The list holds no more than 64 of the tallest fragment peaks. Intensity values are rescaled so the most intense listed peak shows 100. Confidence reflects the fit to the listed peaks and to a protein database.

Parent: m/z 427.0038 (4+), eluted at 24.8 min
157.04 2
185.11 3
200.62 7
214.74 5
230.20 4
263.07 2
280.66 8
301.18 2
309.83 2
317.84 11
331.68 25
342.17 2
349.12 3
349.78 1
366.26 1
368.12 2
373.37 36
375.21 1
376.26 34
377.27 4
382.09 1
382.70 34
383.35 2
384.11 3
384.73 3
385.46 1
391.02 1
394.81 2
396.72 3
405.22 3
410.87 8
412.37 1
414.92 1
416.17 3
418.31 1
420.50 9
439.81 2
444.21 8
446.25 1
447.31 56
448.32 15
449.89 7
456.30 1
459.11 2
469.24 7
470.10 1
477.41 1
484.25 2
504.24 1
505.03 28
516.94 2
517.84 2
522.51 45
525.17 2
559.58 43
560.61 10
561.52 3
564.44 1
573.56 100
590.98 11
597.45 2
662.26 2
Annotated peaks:
* 376.26 = y1 +K[+229.1629]
* 447.31 = y2 +A
* 280.66 = y3^2 +L
* 522.51 = y7^2
* 590.98 = y8^2 +H
* 331.68 = b4^2
* 405.22 = b5^2 +F
* 469.24 = b6^2 +Q
* 505.03 = b7^2 +A
* 573.56 = b8^2 +H
* 382.70 = b8^3
* 420.50 = b9^3 +L
* 377.27 = y1 isotope
* 448.32 = y2 isotope
Assignment: [+229.1629]-TPPHFQAHLAK[+229.1629]
Match confidence: 99%
Monoisotopic mass: 1703.9877 Da | Explained intensity: 65% | Cleavages seen: 8 of 10 | Protein's organism: Mus musculus

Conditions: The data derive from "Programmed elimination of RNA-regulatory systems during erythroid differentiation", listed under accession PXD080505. The study covers Homo sapiens and Mus musculus. Recorded for this sample: material: sorted blood reticulocytes; method: TMT multiplexed, SPS-MS3 with FAIMS; fraction: BPRP fraction 01. Protease: trypsin. Fragmentation by CID. MS2 resolution: low (0.5 m/z tolerance).